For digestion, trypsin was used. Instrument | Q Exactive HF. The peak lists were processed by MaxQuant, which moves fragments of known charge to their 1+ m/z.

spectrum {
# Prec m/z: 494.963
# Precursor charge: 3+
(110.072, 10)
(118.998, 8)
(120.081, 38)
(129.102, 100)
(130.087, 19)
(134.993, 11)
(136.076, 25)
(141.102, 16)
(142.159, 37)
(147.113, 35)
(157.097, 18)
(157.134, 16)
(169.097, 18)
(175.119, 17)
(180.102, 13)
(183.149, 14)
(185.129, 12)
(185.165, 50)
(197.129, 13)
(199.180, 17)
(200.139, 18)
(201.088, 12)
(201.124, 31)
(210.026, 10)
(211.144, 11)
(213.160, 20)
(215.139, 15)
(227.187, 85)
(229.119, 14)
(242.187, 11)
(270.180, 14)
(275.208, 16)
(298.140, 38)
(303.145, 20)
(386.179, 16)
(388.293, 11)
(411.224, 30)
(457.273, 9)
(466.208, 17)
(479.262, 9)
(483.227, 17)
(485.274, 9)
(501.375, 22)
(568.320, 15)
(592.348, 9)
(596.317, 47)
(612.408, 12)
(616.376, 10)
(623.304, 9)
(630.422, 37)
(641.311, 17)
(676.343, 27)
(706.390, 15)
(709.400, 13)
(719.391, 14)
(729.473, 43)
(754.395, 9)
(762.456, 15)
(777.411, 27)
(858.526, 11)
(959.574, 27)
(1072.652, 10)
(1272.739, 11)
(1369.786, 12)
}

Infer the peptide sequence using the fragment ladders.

Precursor record: m/z 494.963 | charge 3+ | neutral mass 1481.867 Da.

Here is the y series, read from the C-terminus and starting from water plus a proton (19.018):
y1 147.113: +128.095 = K
y2 275.208: +128.095 = K
y3 388.293: +113.085 = L/I
y4 501.375: +113.082 = L/I
y5 630.422: +129.047 = E
y7 858.526: +228.104 = maybe D + L/I, or E + V, or M + P, or N + N; order not shown
y8 959.574: +101.048 = T
y9 1072.652: +113.078 = L/I
y11 1272.739: +200.087 = maybe A + E; order not shown
y12 1369.786: +97.047 = P
Taking the last y ion from MH+ leaves 113.09 = L/I

b series, N-terminal residue first, counted from a proton (1.007):
b2 211.144: +210.137 = maybe L/I + P; order not shown
b4 411.224: +200.080 = maybe A + E; order not shown
b(n) 754.395: +343.171 = an unread stretch

Between the cleavages of b 754.395 and y 858.526, by the precursor mass: 129.04 = E
Between the cleavages of b 754.395 and y 630.422, by the precursor mass: 99.06 = V

Reading, N- to C-terminus: LP[gap 200.080]LTEVELLKK (unresolved stretches are given as masses). Each L may be isoleucine.

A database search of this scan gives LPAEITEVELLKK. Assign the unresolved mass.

200.080 Da is AE, whose residues add up to 200.080.
Peptide mass: 1481.870 Da (calculated).

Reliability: 0.99
Annotation:
129.102,y1-H2O
298.140,internal PAE
630.422,y5
147.113,y1
411.224,b4
959.574,y8
501.375,y4
130.087,y1-NH3
641.311,internal PAEITE
275.208,y2
183.149,a2
1369.786,y12
612.408,y5-H2O
211.144,b2
388.293,y3
1272.739,y11
858.526,y7
1072.652,y9
592.348,y10-H2O++
754.395,b7